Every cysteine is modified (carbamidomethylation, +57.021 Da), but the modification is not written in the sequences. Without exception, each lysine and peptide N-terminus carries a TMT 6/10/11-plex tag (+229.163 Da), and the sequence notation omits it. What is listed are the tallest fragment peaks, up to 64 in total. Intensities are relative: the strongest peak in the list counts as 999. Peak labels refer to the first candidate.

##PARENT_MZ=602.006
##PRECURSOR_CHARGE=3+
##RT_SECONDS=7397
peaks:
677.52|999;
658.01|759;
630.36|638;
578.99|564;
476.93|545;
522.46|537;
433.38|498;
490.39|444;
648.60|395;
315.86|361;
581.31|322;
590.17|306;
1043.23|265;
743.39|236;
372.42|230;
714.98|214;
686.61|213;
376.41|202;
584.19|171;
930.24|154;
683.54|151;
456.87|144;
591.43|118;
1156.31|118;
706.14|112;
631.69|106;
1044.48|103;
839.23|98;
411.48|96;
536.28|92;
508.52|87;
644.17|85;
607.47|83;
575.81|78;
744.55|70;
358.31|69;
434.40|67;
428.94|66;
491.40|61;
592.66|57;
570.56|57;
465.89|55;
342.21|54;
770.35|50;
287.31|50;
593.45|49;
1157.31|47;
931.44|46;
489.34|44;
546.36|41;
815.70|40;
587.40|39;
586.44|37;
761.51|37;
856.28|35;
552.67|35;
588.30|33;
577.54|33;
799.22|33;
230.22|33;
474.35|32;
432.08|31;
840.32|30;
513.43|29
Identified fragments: y1 at 376.41 | y2 at 433.38 | y3 at 490.39 | y4 at 591.43 | y5 at 648.60 | y6 at 761.51 | b4 at 683.54 | b5 at 770.35 | b6^2 at 465.89 | b7^2 at 522.46 | b8^2 at 578.99 | b9^2 at 607.47 | b10^2 at 658.01 | b11^2 at 686.61 | y6-H2O^2 at 372.42 | b6-H2O^2 at 456.87 | b7-H2O^2 at 513.43 | b11-H2O^2 at 677.52 | b12-H2O^2 at 706.14 | b12^2 or y12-H2O^2 at 714.98 | y2+i at 434.40 | y3+i at 491.40
Best match: QPDISCILGTGGK (99%)
Molecular formula: C72[13C]8H136N18[15N]2O24S | Calculated monoisotopic mass: 1802.9966 Da | Bonds covered: 9 of 12 | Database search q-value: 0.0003 | Protein match: Nuclear pore complex protein Nup107 (NUP107, P57740) | Protein positions: 73-85 | Organism: Homo sapiens | Residues the ladder does not order: Q1-I4

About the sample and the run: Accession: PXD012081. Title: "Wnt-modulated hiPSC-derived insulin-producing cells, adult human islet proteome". Derived from Homo sapiens. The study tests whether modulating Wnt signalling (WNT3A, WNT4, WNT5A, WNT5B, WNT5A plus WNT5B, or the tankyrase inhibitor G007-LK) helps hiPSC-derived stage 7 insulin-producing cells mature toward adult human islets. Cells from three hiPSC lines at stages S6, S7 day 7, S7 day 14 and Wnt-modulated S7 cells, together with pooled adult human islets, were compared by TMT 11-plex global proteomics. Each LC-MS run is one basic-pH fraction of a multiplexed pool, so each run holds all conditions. Experimental condition: run type: fraction series; material: hiPSC-derived pancreatic endocrine cells and adult pancreatic islets (mixed in TMT pool); extract: basic pH reversed-phase peptide fraction. Protease for the digest: trypsin. Tandem mass spectra were obtained on Orbitrap Fusion by means of CID fragmentation. MS2 resolution: low (0.5 m/z tolerance).